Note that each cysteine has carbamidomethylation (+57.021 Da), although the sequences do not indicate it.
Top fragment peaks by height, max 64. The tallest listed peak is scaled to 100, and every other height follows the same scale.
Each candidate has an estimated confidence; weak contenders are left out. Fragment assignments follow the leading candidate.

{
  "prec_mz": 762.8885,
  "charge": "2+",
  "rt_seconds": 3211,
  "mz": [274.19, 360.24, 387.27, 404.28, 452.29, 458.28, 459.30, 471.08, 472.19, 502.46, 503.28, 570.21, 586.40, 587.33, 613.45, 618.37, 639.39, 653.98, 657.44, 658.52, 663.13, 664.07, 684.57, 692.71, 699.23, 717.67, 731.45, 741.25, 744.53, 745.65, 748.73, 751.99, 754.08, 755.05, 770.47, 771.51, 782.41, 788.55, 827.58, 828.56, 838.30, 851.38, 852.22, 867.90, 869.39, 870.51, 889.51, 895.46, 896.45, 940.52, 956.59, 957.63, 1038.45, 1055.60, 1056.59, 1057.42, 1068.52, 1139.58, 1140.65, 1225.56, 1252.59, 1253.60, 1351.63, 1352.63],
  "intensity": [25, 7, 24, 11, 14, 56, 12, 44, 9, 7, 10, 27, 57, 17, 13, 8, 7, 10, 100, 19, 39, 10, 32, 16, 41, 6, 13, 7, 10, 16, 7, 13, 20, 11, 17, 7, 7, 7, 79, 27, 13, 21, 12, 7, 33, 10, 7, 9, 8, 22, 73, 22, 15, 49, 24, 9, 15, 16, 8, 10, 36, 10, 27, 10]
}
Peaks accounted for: 618.37 y5 | 838.30 y7 | 895.46 y8 | 1055.60 y9 | 1225.56 y11 | 613.45 y11^2 | 663.13 y12^2 | 744.53 b8 | 1038.45 y9-NH3 | 452.29 b5-H2O | 889.51 b9-H2O | 754.08 precursor-H2O^2 | 1056.59 y9 13C
Putative IDs:
* TVVGICGGYQMLAR (prob. 0.90)
Modified residues: only the fixed ones
Chemical formula: C65H109N19O19S2
Backbone bonds with an ion: 7 of 13
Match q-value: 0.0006
Neutral mass: 1523.762 Da
Residues the ladder does not order: T1-V2, G4-I5, Q10-R14

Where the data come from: Species sampled: Cutibacterium granulosum DSM 20700. Proteolysis was carried out with trypsin. The peptide ions were fragmented by CID; the mass spectrometer was Orbitrap Fusion Lumos. The fragment scans are low resolution (about ±0.5 m/z).